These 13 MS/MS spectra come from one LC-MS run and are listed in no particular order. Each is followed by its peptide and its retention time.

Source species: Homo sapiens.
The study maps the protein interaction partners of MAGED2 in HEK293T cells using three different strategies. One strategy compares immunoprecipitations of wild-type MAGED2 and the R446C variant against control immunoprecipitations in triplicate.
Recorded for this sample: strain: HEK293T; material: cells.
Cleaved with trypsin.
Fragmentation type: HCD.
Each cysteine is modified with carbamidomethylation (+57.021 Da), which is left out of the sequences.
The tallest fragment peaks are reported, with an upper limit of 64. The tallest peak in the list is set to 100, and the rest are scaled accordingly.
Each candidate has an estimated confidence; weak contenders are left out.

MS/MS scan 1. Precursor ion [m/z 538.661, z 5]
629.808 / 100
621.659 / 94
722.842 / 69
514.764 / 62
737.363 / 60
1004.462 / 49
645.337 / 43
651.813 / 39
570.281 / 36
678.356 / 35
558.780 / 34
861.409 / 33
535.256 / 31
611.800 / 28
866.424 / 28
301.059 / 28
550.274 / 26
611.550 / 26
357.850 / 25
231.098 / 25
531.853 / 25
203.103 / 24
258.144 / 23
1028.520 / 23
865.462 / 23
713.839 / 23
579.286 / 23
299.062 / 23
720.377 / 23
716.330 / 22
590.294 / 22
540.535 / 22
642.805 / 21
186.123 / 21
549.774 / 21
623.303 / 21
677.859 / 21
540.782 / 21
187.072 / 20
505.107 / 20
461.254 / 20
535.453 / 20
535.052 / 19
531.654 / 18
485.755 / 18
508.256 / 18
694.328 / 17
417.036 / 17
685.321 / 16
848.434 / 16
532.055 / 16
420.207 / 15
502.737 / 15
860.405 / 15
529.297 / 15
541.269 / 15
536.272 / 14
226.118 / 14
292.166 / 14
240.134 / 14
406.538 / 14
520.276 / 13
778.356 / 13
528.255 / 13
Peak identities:
ion	m/z
int EG	187.072
int ET-CO	203.103
int ET	231.098
b2-H2O	240.134
b2	258.144
int YK	292.166
y9+++	420.207
y3	461.254
b8++	508.256
y7++	514.764
p-H2O^5	535.052
p-NH3^5	535.256
p-NH3^5 isotope	535.453
b9-H2O++	549.774
b9-NH3++	550.274
b9++	558.780
y8-H2O++	570.281
y8++	579.286
y4	590.294
b10++	623.303
y9++	629.808
b11-H2O++	642.805
b11++	651.813
y10-H2O++	685.321
y10++	694.328
y11-H2O++	713.839
b12++	716.330
y11++	722.842
y5	737.363
y12-H2O++	778.356
y6-NH3	848.434
y6	865.462
y7	1028.520
Leading candidate: KENKEKEETEGETEYKFEWQK
Certainty: very strong, 99%
Recorded at 53.5 min

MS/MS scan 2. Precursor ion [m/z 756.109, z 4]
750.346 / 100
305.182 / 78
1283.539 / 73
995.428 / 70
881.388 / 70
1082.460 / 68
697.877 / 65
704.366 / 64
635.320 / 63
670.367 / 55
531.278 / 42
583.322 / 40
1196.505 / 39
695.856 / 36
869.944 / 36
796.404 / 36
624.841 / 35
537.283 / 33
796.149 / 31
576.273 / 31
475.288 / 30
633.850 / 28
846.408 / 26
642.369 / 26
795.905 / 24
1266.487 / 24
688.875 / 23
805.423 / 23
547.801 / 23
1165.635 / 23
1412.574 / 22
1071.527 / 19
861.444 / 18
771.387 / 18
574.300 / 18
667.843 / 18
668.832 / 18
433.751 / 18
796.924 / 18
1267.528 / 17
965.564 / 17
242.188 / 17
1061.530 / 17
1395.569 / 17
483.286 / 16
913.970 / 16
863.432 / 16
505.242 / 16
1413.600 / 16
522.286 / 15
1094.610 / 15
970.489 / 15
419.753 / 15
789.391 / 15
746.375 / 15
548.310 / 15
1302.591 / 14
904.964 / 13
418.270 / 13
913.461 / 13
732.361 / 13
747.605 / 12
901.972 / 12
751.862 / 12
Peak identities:
ion	m/z
b2	242.188
y3	305.182
y4	418.270
b7++	433.751
y5	475.288
b8++	483.286
b14+++	537.283
b9++	547.801
b10++	583.322
b11-H2O++	624.841
b11++	633.850
y6	635.320
b5	670.367
b12-H2O++	688.875
b12++	697.877
b13-NH3++	746.375
y7	750.346
p-NH3++++	751.862
b14-H2O++	796.404
b14++	805.423
b15-NH3++	861.444
b15++	869.944
y8	881.388
b16++	913.461
b16++ isotope	913.970
b8	965.564
b17++	970.489
y9	995.428
y10	1082.460
b9	1094.610
b10	1165.635
y11	1196.505
y12	1283.539
b23++	1302.591
y13-NH3	1395.569
y13	1412.574
Leading candidate: LKQYHPVVEATQNTESNSNMDCGLTGK
Certainty: very strong, 99%
Recorded at 62.2 min

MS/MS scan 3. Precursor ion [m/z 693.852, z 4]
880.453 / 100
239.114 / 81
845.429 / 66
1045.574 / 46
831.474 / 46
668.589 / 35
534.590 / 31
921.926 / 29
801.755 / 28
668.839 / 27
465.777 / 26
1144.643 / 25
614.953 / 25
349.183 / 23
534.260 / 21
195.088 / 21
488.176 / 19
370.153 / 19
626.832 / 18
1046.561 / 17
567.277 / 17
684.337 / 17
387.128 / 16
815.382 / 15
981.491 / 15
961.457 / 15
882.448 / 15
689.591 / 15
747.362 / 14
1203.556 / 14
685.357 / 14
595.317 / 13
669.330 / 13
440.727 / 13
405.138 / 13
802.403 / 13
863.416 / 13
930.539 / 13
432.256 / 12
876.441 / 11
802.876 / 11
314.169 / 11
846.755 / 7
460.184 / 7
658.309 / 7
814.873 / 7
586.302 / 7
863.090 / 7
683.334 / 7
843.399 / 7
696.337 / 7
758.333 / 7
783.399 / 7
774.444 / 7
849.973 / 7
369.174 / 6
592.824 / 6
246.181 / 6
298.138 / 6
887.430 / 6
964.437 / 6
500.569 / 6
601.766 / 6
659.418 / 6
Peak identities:
ion	m/z
b2	239.114
y2	246.181
int VDV	314.169
b3	370.153
y3	432.256
y8++	465.777
b10++	601.766
b16+++	614.953
y5	659.418
y23++++	668.589
y23++++ isotope	668.839
p-NH3++++	689.591
b13++	758.333
y6	774.444
y21+++	801.755
b14++	814.873
y7	831.474
y22+++	845.429
y15++	849.973
b16++	921.926
y8	930.539
y9	1045.574
y10	1144.643
Leading candidate: THMSSCRVDKPSEIVDVGDKVWVK
Certainty: very strong, 99%
Recorded at 83.4 min

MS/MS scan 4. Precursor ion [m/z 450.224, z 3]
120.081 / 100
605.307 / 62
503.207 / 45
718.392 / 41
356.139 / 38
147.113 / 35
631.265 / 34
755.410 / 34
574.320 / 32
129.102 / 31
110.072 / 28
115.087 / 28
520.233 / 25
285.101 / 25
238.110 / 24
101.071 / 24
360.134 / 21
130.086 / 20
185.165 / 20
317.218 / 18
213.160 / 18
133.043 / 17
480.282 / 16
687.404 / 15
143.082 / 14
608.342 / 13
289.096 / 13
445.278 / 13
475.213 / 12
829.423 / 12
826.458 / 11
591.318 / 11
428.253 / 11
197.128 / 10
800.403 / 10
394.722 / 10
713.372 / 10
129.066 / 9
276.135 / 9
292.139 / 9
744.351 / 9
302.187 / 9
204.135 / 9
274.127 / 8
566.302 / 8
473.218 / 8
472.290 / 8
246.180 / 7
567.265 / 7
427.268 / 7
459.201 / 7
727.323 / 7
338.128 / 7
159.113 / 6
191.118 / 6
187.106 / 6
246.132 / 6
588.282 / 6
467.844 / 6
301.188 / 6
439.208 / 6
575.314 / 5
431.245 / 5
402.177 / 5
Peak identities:
ion	m/z
imm Q	101.071
imm H	110.072
imm F	120.081
y1-H2O	129.102
y1-NH3	130.086
imm C(cam)	133.043
y1	147.113
y3++	159.113
y2	246.180
int FQ	276.135
b2	285.101
int CQ	289.096
b3-CH4SO	292.139
y3	317.218
b3-H2O	338.128
b3	356.139
int CQA	360.134
y4-H2O	427.268
y4-NH3	428.253
b4-CH4SO	439.208
y4	445.278
int CQAV	459.201
int LCQA	473.218
a4	475.213
b4	503.207
b5-CH4SO	567.265
y5-NH3	588.282
y5	605.307
b5	631.265
y6	718.392
b6-NH3	727.323
b6	744.351
y7-NH3	829.423
Leading candidate: HM[+15.9949]AFQLCQAVK
Certainty: very strong, 99%
Recorded at 57.8 min

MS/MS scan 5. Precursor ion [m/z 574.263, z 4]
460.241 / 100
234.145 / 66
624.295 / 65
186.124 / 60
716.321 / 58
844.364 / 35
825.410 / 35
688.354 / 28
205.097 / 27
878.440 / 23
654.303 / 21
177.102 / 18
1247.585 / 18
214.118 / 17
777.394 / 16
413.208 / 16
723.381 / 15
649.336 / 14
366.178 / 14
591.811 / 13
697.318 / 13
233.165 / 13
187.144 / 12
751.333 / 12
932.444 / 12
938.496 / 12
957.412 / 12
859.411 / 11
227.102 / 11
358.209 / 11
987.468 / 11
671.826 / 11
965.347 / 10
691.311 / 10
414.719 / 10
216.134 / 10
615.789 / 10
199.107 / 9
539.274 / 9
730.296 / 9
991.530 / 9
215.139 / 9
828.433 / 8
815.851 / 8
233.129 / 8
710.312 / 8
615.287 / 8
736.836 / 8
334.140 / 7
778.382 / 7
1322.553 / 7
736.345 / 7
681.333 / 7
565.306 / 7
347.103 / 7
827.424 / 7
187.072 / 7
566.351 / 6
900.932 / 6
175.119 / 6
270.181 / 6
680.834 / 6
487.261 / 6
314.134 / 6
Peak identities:
ion	m/z
a2	177.102
int GE	187.072
int PE-CO	199.107
b2	205.097
y2-H2O	216.134
int PE	227.102
y2	234.145
int PES	314.134
b3	334.140
int GEC	347.103
int HID	366.178
y7++	413.208
y4	460.241
y10++	591.811
y16+++	654.303
y11++	671.826
y6	688.354
y17+++	697.318
y18+++	716.321
int PFLHID	723.381
y12++	736.345
y7	825.410
y15++	900.932
y8	938.496
b16-H2O++	957.412
Leading candidate: FGECSNKECPFLHIDPESK
Certainty: very strong, 99%
Recorded at 83.7 min

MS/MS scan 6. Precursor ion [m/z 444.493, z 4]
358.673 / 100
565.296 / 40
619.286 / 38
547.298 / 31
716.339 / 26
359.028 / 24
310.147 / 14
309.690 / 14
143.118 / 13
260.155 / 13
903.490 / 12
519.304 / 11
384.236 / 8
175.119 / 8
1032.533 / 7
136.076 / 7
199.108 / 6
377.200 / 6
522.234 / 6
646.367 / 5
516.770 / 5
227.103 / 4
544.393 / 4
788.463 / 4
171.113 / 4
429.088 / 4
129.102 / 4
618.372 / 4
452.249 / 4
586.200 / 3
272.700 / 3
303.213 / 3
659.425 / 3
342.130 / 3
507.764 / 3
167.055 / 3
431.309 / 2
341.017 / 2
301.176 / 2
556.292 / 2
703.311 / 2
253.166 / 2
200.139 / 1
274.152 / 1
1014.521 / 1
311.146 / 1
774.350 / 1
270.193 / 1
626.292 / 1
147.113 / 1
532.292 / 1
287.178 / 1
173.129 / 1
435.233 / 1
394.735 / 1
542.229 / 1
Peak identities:
ion	m/z
imm Y	136.076
y1	175.119
b2-NH3	253.166
b2	270.193
y4++	272.700
b4++	274.152
y2	303.213
int PED	342.130
y9+++	377.200
b3	384.236
y6++	394.735
y3	431.309
y7++	452.249
y8-H2O++	507.764
y8++	516.770
a4	519.304
y4	544.393
b4	547.298
y9-H2O++	556.292
y9++	565.296
int PEDED	586.200
a5	618.372
b5	646.367
y5	659.425
y6	788.463
y7	903.490
y8-H2O	1014.521
y8	1032.533
Leading candidate: LRNYVPEDEDLKKR
Certainty: very strong, 99%
Recorded at 38.7 min

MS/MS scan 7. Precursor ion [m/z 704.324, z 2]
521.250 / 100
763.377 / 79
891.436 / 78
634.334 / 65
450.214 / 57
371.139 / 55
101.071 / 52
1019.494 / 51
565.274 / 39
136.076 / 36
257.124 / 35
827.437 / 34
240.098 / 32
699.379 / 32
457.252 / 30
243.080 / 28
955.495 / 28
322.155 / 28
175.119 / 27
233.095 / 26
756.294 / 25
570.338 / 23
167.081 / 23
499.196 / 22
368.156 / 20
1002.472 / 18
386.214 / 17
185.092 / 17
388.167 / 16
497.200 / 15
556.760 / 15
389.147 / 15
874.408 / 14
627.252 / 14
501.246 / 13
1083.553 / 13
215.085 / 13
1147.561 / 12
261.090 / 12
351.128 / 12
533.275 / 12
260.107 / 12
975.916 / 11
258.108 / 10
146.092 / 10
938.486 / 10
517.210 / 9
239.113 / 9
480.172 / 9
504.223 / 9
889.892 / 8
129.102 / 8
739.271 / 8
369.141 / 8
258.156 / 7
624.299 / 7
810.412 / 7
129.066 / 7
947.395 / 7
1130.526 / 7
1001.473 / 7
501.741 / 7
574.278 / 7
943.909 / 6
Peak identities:
ion	m/z
imm Q	101.071
y1	175.119
a2	233.095
int QE-H2O	240.098
b2-H2O	243.080
int QQ	257.124
int QE	258.108
y2-CH4SO	258.156
int MQ	260.107
b2	261.090
y2	322.155
b3-H2O	371.139
y3-CH4SO	386.214
int MQQ	388.167
b3	389.147
y3	450.214
y4-CH4SO	457.252
b4-H2O	499.196
y8-H2O++	501.246
y8-NH3++	501.741
y4-NH3	504.223
b4	517.210
y4	521.250
y9-H2O++	565.274
y5-CH4SO	570.338
y9++	574.278
b5-H2O	627.252
y5	634.334
y6-CH4SO	699.379
b6-H2O	756.294
y6	763.377
y7-CH4SO	827.437
y7-NH3	874.408
y7	891.436
y8-CH4SO	955.495
y8-NH3	1002.472
y8	1019.494
y9-CH4SO	1083.553
y9-NH3	1130.526
y9	1147.561
Leading candidate: EMQQQELAQM[+15.9949]R
Certainty: very strong, 99%
Recorded at 32.7 min

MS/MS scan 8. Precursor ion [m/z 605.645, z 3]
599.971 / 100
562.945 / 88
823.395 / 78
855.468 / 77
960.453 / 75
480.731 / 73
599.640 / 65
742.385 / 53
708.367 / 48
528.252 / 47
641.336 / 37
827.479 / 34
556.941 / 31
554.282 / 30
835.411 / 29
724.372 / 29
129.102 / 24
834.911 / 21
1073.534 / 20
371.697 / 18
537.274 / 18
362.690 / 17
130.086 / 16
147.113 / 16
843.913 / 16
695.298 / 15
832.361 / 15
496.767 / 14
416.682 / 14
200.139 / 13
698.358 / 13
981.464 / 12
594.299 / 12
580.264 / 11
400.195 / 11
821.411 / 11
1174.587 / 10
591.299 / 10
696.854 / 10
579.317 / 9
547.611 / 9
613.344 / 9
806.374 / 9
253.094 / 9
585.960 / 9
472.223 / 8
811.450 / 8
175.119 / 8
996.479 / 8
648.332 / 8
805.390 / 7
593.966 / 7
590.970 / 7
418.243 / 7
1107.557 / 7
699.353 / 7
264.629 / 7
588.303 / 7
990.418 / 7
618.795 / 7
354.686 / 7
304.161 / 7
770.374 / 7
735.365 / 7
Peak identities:
ion	m/z
y1-H2O	129.102
y1-NH3	130.086
y1	147.113
int HD	253.094
b4++	264.629
y5++	354.686
b6-H2O++	362.690
b6++	371.697
b3	400.195
y7-NH3++	472.223
y7++	480.731
b8++	496.767
b4	528.252
y8++	537.274
b9++	554.282
p-H2O+++	599.640
p-NH3+++	599.971
a5	613.344
b10++	618.795
b5	641.336
b11++	696.854
y5	708.367
b6-H2O	724.372
b6	742.385
y6-H2O	805.390
y6-NH3	806.374
y6	823.395
a7	827.479
b13++	834.911
b13++ isotope	835.411
b7	855.468
y7	960.453
y8	1073.534
b9	1107.557
y9	1174.587
Leading candidate: RNEQLTLHDERFEK
Certainty: very strong, 99%
Recorded at 41.8 min

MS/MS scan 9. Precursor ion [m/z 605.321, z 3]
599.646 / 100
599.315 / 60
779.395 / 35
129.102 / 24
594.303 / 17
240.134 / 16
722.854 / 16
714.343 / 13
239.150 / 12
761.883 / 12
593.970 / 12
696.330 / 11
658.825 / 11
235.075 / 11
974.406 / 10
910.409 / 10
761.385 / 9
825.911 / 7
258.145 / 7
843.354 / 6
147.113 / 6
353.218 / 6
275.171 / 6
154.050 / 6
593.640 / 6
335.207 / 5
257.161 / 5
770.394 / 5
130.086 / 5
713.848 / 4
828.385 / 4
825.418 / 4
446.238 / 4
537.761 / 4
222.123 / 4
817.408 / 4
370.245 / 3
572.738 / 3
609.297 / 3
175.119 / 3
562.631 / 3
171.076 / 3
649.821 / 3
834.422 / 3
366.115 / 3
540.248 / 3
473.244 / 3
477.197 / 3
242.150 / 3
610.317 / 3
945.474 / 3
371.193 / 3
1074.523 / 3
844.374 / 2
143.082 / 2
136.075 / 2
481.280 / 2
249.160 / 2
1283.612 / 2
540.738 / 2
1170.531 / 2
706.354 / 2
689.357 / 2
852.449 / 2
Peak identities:
ion	m/z
y1-H2O	129.102
y1-NH3	130.086
y1	147.113
b2-H2O	239.150
b2-NH3	240.134
int LQ	242.150
b2	257.161
y2-NH3	258.145
y2	275.171
b3-NH3	353.218
b3	370.245
int LQE	371.193
y7++	473.244
b4-NH3	481.280
y8++	537.761
y13+++	562.631
y9++	594.303
p-H2O+++	599.315
p-NH3+++	599.646
b5-NH3	610.317
y10-H2O++	649.821
y10++	658.825
y5	689.357
y11-H2O++	713.848
y11-NH3++	714.343
y11++	722.854
b12-H2O++	761.385
b12-NH3++	761.883
b12++	770.394
y12++	779.395
y6	817.408
b13-H2O++	825.418
b13-NH3++	825.911
b13++	834.422
b7-NH3	852.449
y7	945.474
y8	1074.523
Leading candidate: QKLQELEQQREEQK
Certainty: very strong, 99%
Recorded at 29.3 min

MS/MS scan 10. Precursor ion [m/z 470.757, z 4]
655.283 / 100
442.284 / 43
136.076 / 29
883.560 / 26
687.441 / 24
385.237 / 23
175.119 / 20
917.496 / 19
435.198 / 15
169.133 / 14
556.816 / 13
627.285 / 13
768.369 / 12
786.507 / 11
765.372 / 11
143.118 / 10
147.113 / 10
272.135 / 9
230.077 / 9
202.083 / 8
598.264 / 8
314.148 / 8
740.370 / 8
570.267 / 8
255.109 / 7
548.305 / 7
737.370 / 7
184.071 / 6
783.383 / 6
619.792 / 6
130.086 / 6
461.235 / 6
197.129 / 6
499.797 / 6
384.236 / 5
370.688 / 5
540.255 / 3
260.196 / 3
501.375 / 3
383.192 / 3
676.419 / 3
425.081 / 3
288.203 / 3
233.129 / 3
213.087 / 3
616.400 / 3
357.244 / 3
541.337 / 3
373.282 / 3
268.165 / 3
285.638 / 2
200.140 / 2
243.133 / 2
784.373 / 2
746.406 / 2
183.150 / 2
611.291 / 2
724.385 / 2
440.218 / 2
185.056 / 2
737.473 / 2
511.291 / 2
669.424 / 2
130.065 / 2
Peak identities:
ion	m/z
y1-NH3	130.086
imm Y	136.076
y1	147.113
int PV-CO	169.133
int PV	197.129
int ND-CO	202.083
int DP	213.087
int ND	230.077
b2-NH3	255.109
y2	260.196
int PVA	268.165
b2	272.135
y3	373.282
int DPVA	383.192
b3	435.198
y8++	442.284
y9++	499.797
y4	501.375
int RYYG	540.255
y10-NH3++	548.305
y10++	556.816
a4	570.267
b4	598.264
y5	616.400
a5	627.285
b5	655.283
y6-H2O	669.424
y6	687.441
a6	740.370
b6	768.369
y7	786.507
y8	883.560
Leading candidate: DRYYGINDPVADKLLK
Certainty: very strong, 99%
Recorded at 96.1 min

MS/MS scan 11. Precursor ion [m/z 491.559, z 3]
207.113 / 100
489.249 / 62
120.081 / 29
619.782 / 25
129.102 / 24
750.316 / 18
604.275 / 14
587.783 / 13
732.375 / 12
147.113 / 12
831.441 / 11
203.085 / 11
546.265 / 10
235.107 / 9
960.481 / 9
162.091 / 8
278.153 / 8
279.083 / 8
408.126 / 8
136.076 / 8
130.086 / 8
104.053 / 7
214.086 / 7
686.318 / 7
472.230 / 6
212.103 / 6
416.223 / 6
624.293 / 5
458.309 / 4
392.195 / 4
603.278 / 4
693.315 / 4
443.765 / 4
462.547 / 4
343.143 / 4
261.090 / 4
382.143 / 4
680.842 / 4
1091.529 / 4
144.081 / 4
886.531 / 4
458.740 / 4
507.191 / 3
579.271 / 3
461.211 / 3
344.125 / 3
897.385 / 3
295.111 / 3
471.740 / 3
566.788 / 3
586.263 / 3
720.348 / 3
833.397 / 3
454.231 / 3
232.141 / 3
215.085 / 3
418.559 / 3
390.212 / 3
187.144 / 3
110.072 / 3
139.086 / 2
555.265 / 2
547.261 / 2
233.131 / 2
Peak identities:
ion	m/z
imm M	104.053
imm F	120.081
y1-H2O	129.102
y1-NH3	130.086
y1	147.113
a2	207.113
int PN	212.103
b2	235.107
int ME	261.090
y2	278.153
int M[+15.9949]M	279.083
int FM[+15.9949]	295.111
int PNM	343.143
b3	382.143
y3	392.195
int M[+15.9949]ME	408.126
y7++	416.223
y11+++	462.547
y8-H2O++	471.740
y4	489.249
int M[+15.9949]MEV	507.191
y9++	546.265
y5-H2O	586.263
y10-CH4SO++	587.783
y5	604.275
y10++	619.782
y11++	693.315
y6	732.375
y7	831.441
y8	960.481
y9	1091.529
Leading candidate: SFM[+15.9949]MEVKDPNMK
Certainty: very strong, 99%
Recorded at 62.4 min

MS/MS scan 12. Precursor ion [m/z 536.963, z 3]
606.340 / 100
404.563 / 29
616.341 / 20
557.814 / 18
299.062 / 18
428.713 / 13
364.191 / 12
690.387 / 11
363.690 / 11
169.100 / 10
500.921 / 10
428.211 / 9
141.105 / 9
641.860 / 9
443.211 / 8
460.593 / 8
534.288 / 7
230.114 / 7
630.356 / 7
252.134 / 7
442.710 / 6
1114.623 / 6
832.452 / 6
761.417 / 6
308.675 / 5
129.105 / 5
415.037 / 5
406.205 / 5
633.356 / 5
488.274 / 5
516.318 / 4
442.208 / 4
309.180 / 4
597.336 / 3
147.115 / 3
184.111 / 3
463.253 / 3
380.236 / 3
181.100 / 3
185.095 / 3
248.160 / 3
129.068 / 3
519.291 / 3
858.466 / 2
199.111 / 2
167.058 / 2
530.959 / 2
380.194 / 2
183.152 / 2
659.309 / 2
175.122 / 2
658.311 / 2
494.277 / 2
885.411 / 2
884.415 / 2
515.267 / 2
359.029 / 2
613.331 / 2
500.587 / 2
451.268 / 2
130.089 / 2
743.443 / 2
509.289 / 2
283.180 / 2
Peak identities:
ion	m/z
y1-NH3	130.089
y1	147.115
b3	230.114
y2	248.160
int PPG	252.134
b5-H2O	380.194
int PPGKA	451.268
y15+++	460.593
y4	463.253
y16+++	494.277
y11++	509.289
p-H2O+++	530.959
y5	534.288
y12++	557.814
y13-H2O++	597.336
y13++	606.340
y6	633.356
y14++	641.860
y15++	690.387
y8	761.417
y9	832.452
y12	1114.623
Leading candidate: GATPAPPGKAGAVASQTK
Certainty: very strong, 99%
Recorded at 30.8 min

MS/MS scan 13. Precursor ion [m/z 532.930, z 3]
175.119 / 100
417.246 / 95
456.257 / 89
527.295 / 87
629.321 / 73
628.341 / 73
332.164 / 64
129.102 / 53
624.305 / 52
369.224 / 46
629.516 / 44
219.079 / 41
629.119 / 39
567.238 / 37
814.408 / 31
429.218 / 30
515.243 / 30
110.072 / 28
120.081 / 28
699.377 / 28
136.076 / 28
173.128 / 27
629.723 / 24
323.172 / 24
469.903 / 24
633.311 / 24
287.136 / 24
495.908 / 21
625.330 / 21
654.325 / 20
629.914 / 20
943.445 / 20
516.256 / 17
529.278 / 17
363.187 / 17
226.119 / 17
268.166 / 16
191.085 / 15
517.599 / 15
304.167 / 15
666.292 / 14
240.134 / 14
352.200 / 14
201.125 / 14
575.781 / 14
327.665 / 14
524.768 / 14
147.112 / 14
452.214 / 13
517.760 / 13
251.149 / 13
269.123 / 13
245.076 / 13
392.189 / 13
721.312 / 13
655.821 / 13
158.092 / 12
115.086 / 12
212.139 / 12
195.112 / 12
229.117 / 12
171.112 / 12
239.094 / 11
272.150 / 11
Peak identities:
ion	m/z
y1-NH3	158.092
y1	175.119
a2	191.085
int PP	195.112
b2	219.079
int PQ	226.119
int ED	245.076
b3-CH4SO	268.166
a3	304.167
int PPQ	323.172
b3	332.164
y3-NH3	352.200
y3	369.224
b4	429.218
int PPQE	452.214
y4	456.257
y5	527.295
int PPQED	567.238
y11-H2O++	575.781
y12-H2O++	624.305
y6	628.341
y12++	633.311
b6	654.325
y7	699.377
y8	814.408
y9	943.445
Leading candidate: M[+15.9949]ALPPQEDATASPPR
Certainty: very strong, 99%
Recorded at 50.0 min